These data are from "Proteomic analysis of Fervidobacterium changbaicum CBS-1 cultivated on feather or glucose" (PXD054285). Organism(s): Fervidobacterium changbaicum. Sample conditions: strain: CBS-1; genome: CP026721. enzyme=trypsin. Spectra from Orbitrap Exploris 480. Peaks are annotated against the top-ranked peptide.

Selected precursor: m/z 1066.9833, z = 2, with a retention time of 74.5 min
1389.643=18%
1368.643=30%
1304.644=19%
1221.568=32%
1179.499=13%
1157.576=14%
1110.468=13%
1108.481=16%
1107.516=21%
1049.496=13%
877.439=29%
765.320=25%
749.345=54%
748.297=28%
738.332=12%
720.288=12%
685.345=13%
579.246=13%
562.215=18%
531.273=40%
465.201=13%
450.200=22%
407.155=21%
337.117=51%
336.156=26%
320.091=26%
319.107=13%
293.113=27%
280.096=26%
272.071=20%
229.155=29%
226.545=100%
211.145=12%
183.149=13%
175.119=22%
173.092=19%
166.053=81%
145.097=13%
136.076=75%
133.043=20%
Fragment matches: y1 +M[Oxidation] at 166.053 | y2 +N at 280.096 | y3 +G at 337.117 | y4 +I at 450.200 | y7 +PTT at 749.345 | y8 +K at 877.439 | y10 +TE at 1107.516 | y11 +N at 1221.568 | y12 +F at 1368.643 | b2 +TA at 173.092 | b3 +Y at 336.156 | b4 +E at 465.201 | b5 +N at 579.246 | b6 +W at 765.320 | y3-H2O at 319.107 | y3-NH3 at 320.091 | y7-CH4SO at 685.345 | y11-CH4SO at 1157.576 | y12-CH4SO at 1304.644 | b5-NH3 at 562.215 | b6-NH3 at 748.297 | b9-NH3 at 1110.468 | a2 at 145.097 | YE internal at 293.113 | YEN internal at 407.155 | imm. Y at 136.076
Peptide candidates: {"TAYENWFNTEKPTTIGNM[Oxidation]": 0.99}
Modified residues: oxidation on M18; Calculated mass: 2131.9521 Da; Explained intensity: 68%; Protein: Type II secretion system protein (CBS1_09970, A0ABX5QTY4); Protein positions: 49-66; Species: Fervidobacterium changbaicum; Measured neutral mass: 2131.952 Da; Order not fixed by the main ion series: T1-A2, T9-E10, P12-T14